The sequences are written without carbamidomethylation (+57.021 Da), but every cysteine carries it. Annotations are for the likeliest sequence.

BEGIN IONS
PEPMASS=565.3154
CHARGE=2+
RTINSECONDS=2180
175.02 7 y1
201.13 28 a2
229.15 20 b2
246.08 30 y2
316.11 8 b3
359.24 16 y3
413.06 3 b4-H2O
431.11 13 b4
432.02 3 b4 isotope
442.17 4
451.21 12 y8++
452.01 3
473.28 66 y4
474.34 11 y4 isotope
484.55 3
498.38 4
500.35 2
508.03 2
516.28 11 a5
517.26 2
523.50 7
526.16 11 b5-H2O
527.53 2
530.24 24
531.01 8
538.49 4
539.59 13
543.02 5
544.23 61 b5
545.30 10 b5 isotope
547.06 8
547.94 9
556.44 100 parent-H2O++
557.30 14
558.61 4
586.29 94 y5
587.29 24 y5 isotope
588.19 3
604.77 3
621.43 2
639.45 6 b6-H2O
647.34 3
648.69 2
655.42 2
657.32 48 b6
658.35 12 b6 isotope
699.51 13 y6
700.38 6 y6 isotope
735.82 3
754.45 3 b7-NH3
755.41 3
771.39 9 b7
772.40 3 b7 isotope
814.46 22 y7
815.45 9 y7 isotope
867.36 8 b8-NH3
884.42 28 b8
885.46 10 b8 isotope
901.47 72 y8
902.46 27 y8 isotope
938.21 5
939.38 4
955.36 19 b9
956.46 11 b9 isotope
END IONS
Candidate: DLSDILNIAR
Est. probability: 99%
PTMs: none
Molecular formula: C48H84N14O17
Precursor mass error: +2.1 ppm
Intensity explained: 85%
Cleavages seen: 8 of 9
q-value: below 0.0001
Residues whose order the peaks leave open: D1-L2

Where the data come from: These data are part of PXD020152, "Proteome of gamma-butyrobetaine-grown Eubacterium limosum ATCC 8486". Taxon: Eubacterium limosum. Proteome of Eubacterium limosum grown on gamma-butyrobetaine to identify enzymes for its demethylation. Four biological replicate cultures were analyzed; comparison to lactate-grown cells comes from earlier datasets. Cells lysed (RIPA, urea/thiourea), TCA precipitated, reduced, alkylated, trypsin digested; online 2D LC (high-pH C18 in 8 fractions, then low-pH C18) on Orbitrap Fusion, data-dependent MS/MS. Recorded for this sample: strain: ATCC 8486; genome: CP019962.1; material: cells; treatment: gamma-butyrobetaine as growth substrate; dose: 50 mM; medium: defined anaerobic low salt medium. Protease for the digest: trypsin. Spectrometer: Orbitrap Fusion. Fragments were measured at unit resolution, so match them within 0.5 m/z.